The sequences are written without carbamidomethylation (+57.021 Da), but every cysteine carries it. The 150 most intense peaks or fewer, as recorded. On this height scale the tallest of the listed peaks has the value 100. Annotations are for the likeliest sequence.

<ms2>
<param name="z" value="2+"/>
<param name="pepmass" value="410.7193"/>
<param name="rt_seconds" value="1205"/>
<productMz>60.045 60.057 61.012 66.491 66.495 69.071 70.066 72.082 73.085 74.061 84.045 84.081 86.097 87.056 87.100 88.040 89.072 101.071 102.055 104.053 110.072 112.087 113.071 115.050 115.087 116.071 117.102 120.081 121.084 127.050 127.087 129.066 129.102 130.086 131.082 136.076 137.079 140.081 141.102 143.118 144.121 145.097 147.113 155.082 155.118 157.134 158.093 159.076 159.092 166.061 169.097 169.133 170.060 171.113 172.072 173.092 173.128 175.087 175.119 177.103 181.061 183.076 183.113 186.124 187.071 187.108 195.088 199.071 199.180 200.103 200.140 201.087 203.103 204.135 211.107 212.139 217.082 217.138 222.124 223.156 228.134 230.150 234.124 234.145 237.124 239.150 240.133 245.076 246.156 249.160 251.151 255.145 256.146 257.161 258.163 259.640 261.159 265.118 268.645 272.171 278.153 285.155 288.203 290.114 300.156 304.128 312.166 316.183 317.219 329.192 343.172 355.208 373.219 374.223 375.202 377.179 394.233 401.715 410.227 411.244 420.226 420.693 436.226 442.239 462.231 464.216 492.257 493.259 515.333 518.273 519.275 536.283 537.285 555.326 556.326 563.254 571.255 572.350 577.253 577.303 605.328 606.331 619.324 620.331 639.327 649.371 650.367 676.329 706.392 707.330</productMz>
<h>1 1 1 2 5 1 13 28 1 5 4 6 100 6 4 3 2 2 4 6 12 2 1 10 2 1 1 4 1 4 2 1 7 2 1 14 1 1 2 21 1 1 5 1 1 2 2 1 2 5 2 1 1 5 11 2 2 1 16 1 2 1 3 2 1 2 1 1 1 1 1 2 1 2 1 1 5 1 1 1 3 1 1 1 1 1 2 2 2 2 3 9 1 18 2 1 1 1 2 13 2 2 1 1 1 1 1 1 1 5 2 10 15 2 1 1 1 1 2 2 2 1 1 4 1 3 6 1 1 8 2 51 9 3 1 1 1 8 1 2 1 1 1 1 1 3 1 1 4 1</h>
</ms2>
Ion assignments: 70.066: imm P, 74.061: imm T, 86.097: imm L/I, 87.056: a2+, 87.100: imm L/I M+1, 112.087: imm R-NH3, 115.050: b2+, 136.076: imm Y, 137.079: imm Y M+1, 143.118: int. GL-CO, 144.121: int. GL-CO M+1, 158.093: y1-NH3+, 171.113: int. GL, 172.072: b3+, 175.119: y1+, 228.134: int. GGL, 237.124: int. YT-CO, 255.145: y2-NH3+, 256.146: y2-NH3+ M+1, 257.161: a4+, 258.163: a4+ M+1, 259.640: y4-H2O++, 265.118: int. YT, 268.645: y4++, 272.171: y2+, 285.155: b4+, 316.183: y5-H2O++, 355.208: y3-H2O+, 373.219: y3+, 374.223: y3+ M+1, 401.715: p-H2O++, 518.273: y4-H2O+, 519.275: y4-H2O+ M+1, 536.283: y4+, 537.285: y4+ M+1, 649.371: y5+, 706.392: y6+
Suggested sequence: GGGLYTPR
Probability: 99%
Formula: C36H57N11O11; Calculated mass: 819.4239 Da; Precursor mass error: +0.2 ppm; Intensity explained: 61%; Cleavages seen: 6 of 7; Precursor neutral mass: 819.424 Da; Residues the ladder does not order: none

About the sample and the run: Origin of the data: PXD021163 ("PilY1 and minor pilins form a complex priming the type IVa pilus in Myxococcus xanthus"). Sample origin: Myxococcus xanthus DK 1622. Recorded for this sample: strain: DK1622 derivative. Proteolysis: trypsin. These spectra were measured on Q Exactive.